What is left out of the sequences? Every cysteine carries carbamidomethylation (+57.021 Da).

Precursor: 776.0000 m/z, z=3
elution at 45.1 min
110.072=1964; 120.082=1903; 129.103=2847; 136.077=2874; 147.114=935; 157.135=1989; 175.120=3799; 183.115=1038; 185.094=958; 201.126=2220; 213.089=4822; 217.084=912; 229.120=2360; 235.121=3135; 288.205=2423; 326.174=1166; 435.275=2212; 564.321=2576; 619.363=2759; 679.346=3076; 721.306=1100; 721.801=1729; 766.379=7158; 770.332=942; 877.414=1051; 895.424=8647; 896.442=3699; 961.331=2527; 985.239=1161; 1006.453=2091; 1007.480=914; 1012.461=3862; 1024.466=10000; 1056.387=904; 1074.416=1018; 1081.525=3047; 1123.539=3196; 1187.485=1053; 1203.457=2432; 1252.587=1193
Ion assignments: 120.082 Imm-F; 175.120 y1; 201.126 int VE-CO; 217.084 int ES; 229.120 int VE; 288.205 y2; 435.275 y3; 564.321 y4; 679.346 y5; 766.379 y6; 770.332 precursor-NH3^3; 877.414 y7-H2O; 895.424 y7; 1006.453 y8-H2O; 1024.466 y8; 1123.539 y9; 1203.457 b11
Possible sequences:
- (+42.01)-LMDDDANGDVDVEESDEFLR [90%]
PTMs: acetylation on the N-terminus; Theoretical neutral mass: 2324.9591 Da; Bond coverage: 9 of 19; From protein: Stromal interaction molecule 1 (STIM1, Q13586); Organism: Homo sapiens

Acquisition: The analysed material came from Homo sapiens. The digesting enzyme was trypsin. The fragmentation method was HCD.